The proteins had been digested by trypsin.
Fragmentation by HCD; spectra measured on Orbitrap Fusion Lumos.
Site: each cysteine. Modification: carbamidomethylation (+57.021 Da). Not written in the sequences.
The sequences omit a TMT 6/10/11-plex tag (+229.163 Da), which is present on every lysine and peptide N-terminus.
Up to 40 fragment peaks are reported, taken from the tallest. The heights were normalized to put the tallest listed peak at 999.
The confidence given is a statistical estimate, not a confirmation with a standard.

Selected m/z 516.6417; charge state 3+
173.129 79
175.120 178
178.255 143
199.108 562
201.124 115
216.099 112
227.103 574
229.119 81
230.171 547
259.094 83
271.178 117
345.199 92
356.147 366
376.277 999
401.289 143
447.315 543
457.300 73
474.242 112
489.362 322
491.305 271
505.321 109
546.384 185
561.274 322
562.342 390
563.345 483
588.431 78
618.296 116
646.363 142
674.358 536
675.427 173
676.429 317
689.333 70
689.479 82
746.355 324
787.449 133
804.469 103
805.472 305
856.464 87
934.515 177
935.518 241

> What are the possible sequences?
{"EDSLISQVAK": "almost certain"}

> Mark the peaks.
ion	m/z
whole tag	230.171
y1	376.277
y2	447.315
b2	474.242
y3	546.384
b3	561.274
a4	646.363
b4	674.358
b5	787.449
b6-18	856.464